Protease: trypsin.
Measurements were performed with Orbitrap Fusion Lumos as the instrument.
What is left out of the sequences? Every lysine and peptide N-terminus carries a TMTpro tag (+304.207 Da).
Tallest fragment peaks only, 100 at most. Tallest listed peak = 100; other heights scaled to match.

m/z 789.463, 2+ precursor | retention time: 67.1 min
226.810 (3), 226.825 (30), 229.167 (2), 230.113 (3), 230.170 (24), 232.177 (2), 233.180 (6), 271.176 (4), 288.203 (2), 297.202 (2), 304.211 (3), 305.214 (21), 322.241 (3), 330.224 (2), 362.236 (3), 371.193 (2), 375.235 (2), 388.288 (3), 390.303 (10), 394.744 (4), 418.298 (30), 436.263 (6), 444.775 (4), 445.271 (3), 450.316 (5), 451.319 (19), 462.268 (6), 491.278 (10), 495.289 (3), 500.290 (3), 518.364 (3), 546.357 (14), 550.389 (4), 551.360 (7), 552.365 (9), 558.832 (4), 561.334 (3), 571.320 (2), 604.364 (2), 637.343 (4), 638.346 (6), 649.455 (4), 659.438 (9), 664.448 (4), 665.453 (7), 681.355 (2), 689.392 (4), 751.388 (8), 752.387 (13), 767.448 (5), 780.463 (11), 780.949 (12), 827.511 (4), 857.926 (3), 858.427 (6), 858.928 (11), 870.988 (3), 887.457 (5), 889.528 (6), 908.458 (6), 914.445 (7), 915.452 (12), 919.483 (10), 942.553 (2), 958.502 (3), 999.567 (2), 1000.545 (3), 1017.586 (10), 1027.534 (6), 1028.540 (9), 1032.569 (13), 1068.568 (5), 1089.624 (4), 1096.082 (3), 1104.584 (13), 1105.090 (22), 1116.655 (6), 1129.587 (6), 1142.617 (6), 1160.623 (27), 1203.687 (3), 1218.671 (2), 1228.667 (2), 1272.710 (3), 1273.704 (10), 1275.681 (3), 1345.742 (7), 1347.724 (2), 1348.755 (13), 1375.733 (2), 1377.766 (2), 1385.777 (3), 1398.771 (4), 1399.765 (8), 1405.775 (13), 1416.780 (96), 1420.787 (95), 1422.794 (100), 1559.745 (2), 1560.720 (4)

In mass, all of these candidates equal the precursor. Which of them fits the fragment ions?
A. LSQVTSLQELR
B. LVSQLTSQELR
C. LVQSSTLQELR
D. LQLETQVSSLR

D, peptide LQLETQVSSLR. b and y ions matched in the spectrum: 3 for A, 3 for B, 3 for C and 15 for D.

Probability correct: 99%
Ion assignments: 271.176 -> y2-NH3, 288.203 -> y2, 305.214 -> cleaved tag, 371.193 -> int. QLE, 375.235 -> y3, 390.303 -> a1, 418.298 -> b1, 462.268 -> y4, 518.364 -> a2, 546.357 -> b2, 561.334 -> y5, 659.438 -> b3, 689.392 -> y6, 780.463 -> precursor-H2O 2+, 780.949 -> precursor-NH3 2+, 889.528 -> b5, 919.483 -> y8, 1017.586 -> b6, 1032.569 -> y9, 1116.655 -> b7, 1142.617 -> y10-H2O, 1160.623 -> y10, 1203.687 -> b8, 1272.710 -> b9-H2O, 1273.704 -> b9-NH3
Looks chimeric with: GEFNYLTK/2 at m/z 790.45, with 451.319 -> y1, 491.278 -> b2, 552.365 -> y2, 638.346 -> b3, 665.453 -> y3, 752.387 -> b4, 915.452 -> b5, 942.553 -> y5, 1028.540 -> b6, 1089.624 -> y6, 1129.587 -> b7, 1218.671 -> y7